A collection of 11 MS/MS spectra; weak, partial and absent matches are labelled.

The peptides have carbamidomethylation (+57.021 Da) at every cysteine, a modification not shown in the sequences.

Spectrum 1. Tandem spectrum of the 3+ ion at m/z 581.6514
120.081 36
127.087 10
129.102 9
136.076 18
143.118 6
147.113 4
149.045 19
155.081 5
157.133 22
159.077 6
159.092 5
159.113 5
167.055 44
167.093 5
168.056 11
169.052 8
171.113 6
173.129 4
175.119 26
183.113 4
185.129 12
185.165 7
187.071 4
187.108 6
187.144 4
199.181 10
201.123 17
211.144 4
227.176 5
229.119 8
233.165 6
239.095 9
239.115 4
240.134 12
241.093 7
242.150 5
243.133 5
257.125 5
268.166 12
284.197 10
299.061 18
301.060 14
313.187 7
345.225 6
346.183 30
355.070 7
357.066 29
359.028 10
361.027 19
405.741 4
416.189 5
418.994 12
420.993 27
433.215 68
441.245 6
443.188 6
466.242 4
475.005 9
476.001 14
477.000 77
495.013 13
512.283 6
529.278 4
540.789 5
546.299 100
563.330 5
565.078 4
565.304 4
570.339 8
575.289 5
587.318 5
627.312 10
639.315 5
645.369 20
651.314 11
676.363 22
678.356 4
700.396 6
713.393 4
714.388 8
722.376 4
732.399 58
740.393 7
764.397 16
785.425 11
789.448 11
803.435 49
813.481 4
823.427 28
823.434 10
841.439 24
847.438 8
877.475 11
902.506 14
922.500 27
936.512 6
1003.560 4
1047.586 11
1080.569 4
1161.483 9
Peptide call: AIQQADLTVASVLSGNR
Match confidence: 0.99
Runners-up: n/a
Mods: none; Chemical formula: C73H127N23O26
Fragment matches: 546.30 [y5]; 433.22 [y4]; 732.40 [y7]; 803.44 [y8]; 346.18 [y3]; 922.50 [b9-H2O]; 175.12 [y1]; 841.44 [b8]; 157.13 [a2]; 645.37 [y6]; 902.51 [y9]; 185.13 [b2]; 785.43 [y8-H2O]; 627.31 [b6]; 823.43 [b8-H2O]; 714.39 [y7-H2O]; 740.39 [b7]; 313.19 [b3]; 441.25 [b4]; 443.19 [internal-QQAD]; 512.28 [b5]; 416.19 [y4-NH3]; 1003.56 [y10]; 1080.57 [b11-H2O]; 529.28 [y5-NH3]; 722.38 [b7-H2O]

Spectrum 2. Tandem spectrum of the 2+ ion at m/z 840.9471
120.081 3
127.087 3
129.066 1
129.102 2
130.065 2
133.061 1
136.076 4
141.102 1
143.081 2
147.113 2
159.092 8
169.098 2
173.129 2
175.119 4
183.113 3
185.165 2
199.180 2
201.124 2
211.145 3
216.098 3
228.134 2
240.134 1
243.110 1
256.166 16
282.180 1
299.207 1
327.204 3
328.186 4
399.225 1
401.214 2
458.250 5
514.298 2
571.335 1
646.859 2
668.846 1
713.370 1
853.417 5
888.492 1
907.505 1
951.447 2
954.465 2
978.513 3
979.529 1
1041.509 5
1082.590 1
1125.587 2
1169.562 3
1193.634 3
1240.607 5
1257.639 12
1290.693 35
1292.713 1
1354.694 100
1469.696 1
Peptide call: AALAPPSNLM[Oxidation]QLPWR
Match confidence: 0.99
Runners-up: n/a
Mods: oxidation on M10; Chemical formula: C76H121N21O20S
Fragment matches: 1354.69 [y11]; 1290.69 [y11-CH4SO]; 256.17 [b3]; 1257.64 [y10]; 159.09 [imm. W]; 1240.61 [y10-NH3]; 458.25 [y3]; 175.12 [y1]; 327.20 [b4]; 211.15 [internal-LP]; 228.13 [internal-NL]; 169.10 [internal-AP]; 143.08 [b2]; 299.21 [a4]; 668.85 [y11-H2O 2+]; 141.10 [internal-AP-CO]; 713.37 [y12 2+]; 282.18 [internal-LAP]; 571.34 [y4]

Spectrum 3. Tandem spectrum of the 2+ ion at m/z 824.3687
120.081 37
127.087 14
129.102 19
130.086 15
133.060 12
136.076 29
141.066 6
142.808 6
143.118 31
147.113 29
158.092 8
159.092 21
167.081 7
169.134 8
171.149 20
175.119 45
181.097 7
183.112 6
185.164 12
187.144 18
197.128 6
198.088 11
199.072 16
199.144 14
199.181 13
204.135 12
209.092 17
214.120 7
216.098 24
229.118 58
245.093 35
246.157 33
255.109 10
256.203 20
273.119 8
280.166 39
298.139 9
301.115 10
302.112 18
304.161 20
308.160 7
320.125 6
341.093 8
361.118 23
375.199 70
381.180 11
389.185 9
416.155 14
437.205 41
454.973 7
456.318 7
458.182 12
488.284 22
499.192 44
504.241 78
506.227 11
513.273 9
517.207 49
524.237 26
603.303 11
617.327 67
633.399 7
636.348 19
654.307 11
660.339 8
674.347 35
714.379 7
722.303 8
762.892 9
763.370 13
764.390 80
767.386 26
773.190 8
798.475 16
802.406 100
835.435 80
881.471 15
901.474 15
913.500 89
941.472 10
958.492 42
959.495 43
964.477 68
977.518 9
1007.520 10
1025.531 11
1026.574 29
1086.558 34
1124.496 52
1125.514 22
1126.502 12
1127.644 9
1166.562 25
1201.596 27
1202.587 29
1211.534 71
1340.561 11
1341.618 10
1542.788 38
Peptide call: [Gln->pyro-Glu]-QPVESCEAFLEAER
Match confidence: 0.99
Runners-up: n/a
Mods: cyclisation to pyroglutamate on the N-terminus; Chemical formula: C70H106N18O26S
Fragment matches: 835.44 [y7]; 764.39 [y6]; 504.24 [y4]; 1211.53 [y10]; 375.20 [y3]; 964.48 [y8]; 617.33 [y5]; 1124.50 [y9]; 175.12 [y1]; 437.21 [b4]; 280.17 [a3]; 120.08 [imm. F]; 524.24 [b5]; 361.12 [internal-CEA]; 304.16 [y2]; 209.09 [b2]; 1126.50 [b10-H2O]; 506.23 [b5-H2O]; 1340.56 [y11]; 158.09 [y1-NH3]; 308.16 [b3]; 181.10 [a2]

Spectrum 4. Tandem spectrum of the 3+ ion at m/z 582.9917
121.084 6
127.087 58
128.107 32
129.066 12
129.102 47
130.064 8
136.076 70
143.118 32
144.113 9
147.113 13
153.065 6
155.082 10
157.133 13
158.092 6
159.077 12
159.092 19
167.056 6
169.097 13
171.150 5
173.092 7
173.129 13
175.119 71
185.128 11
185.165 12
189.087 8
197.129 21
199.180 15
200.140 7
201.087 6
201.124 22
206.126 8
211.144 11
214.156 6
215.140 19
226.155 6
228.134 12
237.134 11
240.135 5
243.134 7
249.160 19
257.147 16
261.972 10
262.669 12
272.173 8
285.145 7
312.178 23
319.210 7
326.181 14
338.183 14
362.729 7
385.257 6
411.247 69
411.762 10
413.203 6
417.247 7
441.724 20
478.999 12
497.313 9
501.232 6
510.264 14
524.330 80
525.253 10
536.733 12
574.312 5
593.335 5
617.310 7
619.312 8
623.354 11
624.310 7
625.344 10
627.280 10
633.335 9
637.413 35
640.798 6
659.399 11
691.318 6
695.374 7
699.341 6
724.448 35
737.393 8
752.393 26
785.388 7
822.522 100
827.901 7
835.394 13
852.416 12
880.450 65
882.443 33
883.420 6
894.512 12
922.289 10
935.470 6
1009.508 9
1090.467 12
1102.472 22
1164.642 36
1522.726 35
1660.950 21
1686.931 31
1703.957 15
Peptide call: IPGVQQNAATAALTHVR
Match confidence: 0.80
Runners-up: IPGVQQNAATAATLHVR (0.05)
Fragment matches for the first candidate: 175.12 [y1]; 411.25 [y3]; 211.14 [b2]; 623.35 [b6]; 737.39 [b7]; 206.13 [y3 2+]; 158.09 [y1-NH3]

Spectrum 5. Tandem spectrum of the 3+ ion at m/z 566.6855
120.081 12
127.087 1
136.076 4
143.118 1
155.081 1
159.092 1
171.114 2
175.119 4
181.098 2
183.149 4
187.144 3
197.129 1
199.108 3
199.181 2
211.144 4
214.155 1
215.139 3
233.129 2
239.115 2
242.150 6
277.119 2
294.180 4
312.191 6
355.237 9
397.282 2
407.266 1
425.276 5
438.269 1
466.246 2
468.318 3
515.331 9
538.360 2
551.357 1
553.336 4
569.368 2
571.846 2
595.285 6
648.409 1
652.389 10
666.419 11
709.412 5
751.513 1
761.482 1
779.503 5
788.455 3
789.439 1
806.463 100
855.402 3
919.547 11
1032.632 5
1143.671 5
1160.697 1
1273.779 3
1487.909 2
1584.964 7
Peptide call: LPTLLQLIPGHGGLLR
Match confidence: 0.99
Runners-up: n/a
Mods: none; Chemical formula: C79H136N22O19
Fragment matches: 806.46 [y8]; 919.55 [y9]; 666.42 [b6]; 652.39 [y6]; 355.24 [internal-LLQ]; 515.33 [y5]; 1584.96 [y15]; 242.15 [internal-LQ]; 312.19 [b3]; 709.41 [y7]; 779.50 [b7]; 425.28 [b4]; 1032.63 [y10]; 1143.67 [y11-NH3]; 175.12 [y1]; 294.18 [b3-H2O]; 553.34 [internal-PTLLQ]; 183.15 [a2]; 211.14 [b2]; 215.14 [internal-TL]; 1273.78 [y12]; 468.32 [internal-LLQL]; 199.11 [internal-PT]; 187.14 [internal-TL-CO]; 1487.91 [y14]; 171.11 [internal-GL]; 181.10 [internal-PT-H2O]; 397.28 [a4]; 538.36 [b5]; 648.41 [b6-H2O]; 214.16 [internal-LQ-CO]; 127.09 [internal-PG-CO]; 1160.70 [y11]; 789.44 [y8-NH3]; 143.12 [internal-GL-CO]; 197.13 [internal-TL-H2O]; 751.51 [a7]; 155.08 [internal-PG]; 407.27 [b4-H2O]

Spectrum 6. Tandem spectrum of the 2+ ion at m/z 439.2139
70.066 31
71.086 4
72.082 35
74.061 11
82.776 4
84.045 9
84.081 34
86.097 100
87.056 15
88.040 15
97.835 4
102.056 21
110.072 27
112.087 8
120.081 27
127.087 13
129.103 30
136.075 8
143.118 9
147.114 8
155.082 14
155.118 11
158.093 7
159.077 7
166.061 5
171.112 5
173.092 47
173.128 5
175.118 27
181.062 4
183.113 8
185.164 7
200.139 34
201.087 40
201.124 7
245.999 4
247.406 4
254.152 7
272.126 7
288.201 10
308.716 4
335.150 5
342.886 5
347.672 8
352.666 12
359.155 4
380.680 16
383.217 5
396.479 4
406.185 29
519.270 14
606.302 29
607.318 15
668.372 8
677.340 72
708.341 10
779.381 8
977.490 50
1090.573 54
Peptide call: AEASIACR
Match confidence: 0.99
Runners-up: n/a
Mods: only the fixed ones; Chemical formula: C34H60N12O13S
Fragment matches: 86.10 [imm. L/I]; 677.34 [y6]; 173.09 [a2]; 201.09 [b2]; 406.19 [y3]; 606.30 [y5]; 175.12 [y1]; 102.06 [imm. E]; 519.27 [y4]; 84.05 [imm. E-H2O]; 112.09 [imm. R-NH3]; 272.13 [b3]; 158.09 [y1-NH3]; 335.15 [y2]; 359.16 [b4]

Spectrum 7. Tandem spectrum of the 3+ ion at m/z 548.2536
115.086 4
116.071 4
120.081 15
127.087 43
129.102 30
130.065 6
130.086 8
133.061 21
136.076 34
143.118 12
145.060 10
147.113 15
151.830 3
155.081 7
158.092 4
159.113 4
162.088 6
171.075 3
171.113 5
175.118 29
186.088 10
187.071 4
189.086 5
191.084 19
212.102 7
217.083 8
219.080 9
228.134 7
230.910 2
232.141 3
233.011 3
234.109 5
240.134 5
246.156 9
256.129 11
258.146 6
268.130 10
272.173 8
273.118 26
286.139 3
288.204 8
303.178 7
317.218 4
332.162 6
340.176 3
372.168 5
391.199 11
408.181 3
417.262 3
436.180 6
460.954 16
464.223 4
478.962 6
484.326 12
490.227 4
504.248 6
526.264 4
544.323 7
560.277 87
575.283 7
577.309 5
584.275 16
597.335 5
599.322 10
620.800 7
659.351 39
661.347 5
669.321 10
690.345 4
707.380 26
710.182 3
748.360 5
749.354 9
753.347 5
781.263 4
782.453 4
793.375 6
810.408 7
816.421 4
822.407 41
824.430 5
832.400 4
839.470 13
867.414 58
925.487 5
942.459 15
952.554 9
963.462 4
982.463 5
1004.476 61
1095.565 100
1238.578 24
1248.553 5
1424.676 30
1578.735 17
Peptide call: M[Oxidation]ASVAYHCYQQLR
Match confidence: 0.99
Runners-up: n/a
Mods: oxidation on M1; Chemical formula: C70H107N21O21S2
Fragment matches: 1004.48 [y7]; 867.41 [y6]; 136.08 [imm. Y]; 1424.68 [y11]; 175.12 [y1]; 707.38 [y5]; 1238.58 [y9]; 191.08 [a2]; 584.28 [y8 2+]; 669.32 [y10 2+]; 219.08 [b2]; 288.20 [y2]; 155.08 [b2-CH4SO]; 575.28 [b6-CH4SO]; 544.32 [y4]; 258.15 [internal-ASV]; 372.17 [internal-AYH]; 240.13 [internal-ASV-H2O]; 748.36 [y12 2+]; 690.35 [y5-NH3]; 158.09 [y1-NH3]

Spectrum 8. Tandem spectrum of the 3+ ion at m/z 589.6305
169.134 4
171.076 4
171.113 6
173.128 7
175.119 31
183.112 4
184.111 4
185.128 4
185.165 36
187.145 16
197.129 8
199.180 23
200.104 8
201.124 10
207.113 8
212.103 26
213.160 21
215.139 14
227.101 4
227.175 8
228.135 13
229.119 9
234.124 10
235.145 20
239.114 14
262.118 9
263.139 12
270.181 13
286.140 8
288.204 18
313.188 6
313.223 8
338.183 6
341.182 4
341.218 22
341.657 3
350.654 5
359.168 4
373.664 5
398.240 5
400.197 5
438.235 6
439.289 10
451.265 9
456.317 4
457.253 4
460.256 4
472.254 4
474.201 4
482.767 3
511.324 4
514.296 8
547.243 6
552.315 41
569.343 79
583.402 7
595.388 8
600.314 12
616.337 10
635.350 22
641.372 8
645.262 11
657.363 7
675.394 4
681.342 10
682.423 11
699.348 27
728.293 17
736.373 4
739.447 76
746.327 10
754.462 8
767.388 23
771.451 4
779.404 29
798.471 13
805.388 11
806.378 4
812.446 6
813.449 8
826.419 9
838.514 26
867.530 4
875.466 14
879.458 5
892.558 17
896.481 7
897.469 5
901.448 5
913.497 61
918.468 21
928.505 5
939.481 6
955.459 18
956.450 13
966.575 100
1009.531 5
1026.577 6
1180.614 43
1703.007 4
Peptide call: YVHLSPEELM[Oxidation]TLYR
Match confidence: 0.99
Runners-up: n/a
Mods: oxidation on M10; Chemical formula: C80H123N19O24S
Fragment matches: 552.32 [y4]; 175.12 [y1]; 699.35 [y5]; 635.35 [y5-CH4SO]; 235.15 [a2]; 955.46 [b8]; 600.31 [b5]; 263.14 [b2]; 681.34 [y5-H2O]; 451.27 [y3]; 826.42 [b7]; 338.18 [y2]; 812.45 [y6]; 400.20 [b3]

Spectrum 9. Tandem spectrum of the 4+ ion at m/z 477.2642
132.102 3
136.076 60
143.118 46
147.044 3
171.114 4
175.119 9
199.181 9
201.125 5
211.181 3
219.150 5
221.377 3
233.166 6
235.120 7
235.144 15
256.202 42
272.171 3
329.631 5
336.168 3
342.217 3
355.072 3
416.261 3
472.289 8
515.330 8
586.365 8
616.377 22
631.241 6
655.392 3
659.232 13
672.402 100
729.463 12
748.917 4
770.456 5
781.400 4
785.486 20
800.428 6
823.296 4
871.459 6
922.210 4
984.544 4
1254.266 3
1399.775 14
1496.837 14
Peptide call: YVFPHGELPHLSLAVAR
Match confidence: 0.90
Runners-up: n/a
Mods: none; Chemical formula: C90H136N24O22
Fragment matches: 136.08 [imm. Y]; 616.38 [y6]; 235.14 [a2]; 1399.78 [y13]; 1496.84 [y14]; 729.46 [y7]; 175.12 [y1]; 748.92 [y14 2+]; 781.40 [b14 2+]; 416.26 [y4]

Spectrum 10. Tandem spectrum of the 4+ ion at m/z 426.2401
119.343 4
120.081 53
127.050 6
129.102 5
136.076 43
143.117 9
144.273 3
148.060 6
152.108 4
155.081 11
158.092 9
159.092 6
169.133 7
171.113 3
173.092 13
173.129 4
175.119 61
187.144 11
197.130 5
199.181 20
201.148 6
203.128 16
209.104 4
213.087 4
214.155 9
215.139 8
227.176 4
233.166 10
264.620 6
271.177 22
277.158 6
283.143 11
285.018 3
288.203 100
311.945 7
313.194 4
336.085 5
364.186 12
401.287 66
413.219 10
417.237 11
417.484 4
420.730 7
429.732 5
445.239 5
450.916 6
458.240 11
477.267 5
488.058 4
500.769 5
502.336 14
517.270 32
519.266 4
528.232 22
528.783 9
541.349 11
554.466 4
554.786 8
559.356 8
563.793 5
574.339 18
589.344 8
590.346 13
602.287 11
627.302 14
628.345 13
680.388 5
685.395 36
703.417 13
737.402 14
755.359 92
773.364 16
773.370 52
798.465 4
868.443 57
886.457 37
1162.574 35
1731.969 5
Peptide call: EAAHHVQLLGSGTILR
Match confidence: 0.99
Runners-up: n/a
Mods: none; Chemical formula: C74H124N24O22
Fragment matches: 288.20 [y2]; 755.36 [b7-H2O]; 401.29 [y3]; 175.12 [y1]; 868.44 [b8-H2O]; 773.37 [b7]; 886.46 [b8]; 685.40 [y7-H2O]; 271.18 [y2-NH3]; 528.23 [b5-H2O]; 199.18 [internal-LL-CO]; 502.34 [y4]; 627.30 [b6-H2O]; 703.42 [y7]; 173.09 [a2]; 541.35 [y5-H2O]; 187.14 [internal-TI-CO]; 143.12 [internal-LG-CO]; 158.09 [y1-NH3]; 528.78 [b10 2+]; 559.36 [y5]; 215.14 [internal-TI]; 201.15 [y3 2+]; 264.62 [b5-H2O 2+]; 197.13 [internal-TI-H2O]; 227.18 [internal-LL]; 209.10 [internal-AH]; 171.11 [internal-LG]

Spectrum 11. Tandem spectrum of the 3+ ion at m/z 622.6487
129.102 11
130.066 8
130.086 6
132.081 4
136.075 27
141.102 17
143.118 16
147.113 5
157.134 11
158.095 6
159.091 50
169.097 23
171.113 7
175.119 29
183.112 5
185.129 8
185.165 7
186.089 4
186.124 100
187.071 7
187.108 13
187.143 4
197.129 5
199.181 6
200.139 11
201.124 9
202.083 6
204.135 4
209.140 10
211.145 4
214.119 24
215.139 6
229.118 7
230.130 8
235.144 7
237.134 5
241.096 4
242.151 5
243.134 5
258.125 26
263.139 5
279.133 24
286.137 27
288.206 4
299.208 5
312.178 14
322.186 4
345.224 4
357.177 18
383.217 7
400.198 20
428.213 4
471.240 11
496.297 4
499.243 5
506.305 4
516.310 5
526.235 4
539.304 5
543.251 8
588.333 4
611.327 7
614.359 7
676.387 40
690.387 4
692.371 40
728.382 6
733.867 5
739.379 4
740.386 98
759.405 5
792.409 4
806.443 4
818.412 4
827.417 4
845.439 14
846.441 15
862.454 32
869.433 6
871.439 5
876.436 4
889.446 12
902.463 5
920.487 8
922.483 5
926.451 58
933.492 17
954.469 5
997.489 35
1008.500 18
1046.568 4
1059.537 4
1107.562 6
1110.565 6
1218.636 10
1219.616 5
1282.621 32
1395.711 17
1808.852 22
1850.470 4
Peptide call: NVWAIGDLAGEPM[Oxidation]LAHR
Match confidence: 0.99
Runners-up: n/a
Mods: oxidation on M13; Chemical formula: C82H128N24O24S
Fragment matches: 186.12 [a2]; 740.39 [y6]; 926.45 [y8]; 159.09 [imm. W]; 676.39 [y6-CH4SO]; 997.49 [y9]; 862.45 [y8-CH4SO]; 1282.62 [y12]; 175.12 [y1]; 286.14 [internal-IGD]; 258.13 [internal-WA]; 214.12 [b2]; 400.20 [b3]; 357.18 [internal-AIGD]; 933.49 [y9-CH4SO]; 1395.71 [y13]; 143.12 [internal-IG-CO]; 312.18 [y2]; 157.13 [internal-AI-CO]; 471.24 [b4]; 201.12 [internal-DL-CO]; 230.13 [internal-WA-CO]; 185.13 [internal-AI]; 171.11 [internal-IG]; 187.07 [internal-GE]; 229.12 [internal-DL]; 383.22 [y3]; 869.43 [y7]; 1110.57 [y10]; 158.10 [y1-NH3]; 499.24 [y9 2+]; 922.48 [b9-H2O]; 733.87 [y14 2+]; 242.15 [internal-AIG]; 322.19 [internal-LAH]; 496.30 [y4]; 1046.57 [y10-CH4SO]; 818.41 [y15-NH3 2+]; 876.44 [y16 2+]

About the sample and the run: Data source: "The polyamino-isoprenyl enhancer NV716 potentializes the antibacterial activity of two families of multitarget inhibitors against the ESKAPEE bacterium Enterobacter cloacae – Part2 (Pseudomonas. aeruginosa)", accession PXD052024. The sample material stems from Pseudomonas aeruginosa BWHPSA046. The protein sample was treated with trypsin for digestion. The mass spectrometer used for acquisition was Q Exactive Plus. Note that fragments of known charge are reported as if singly charged.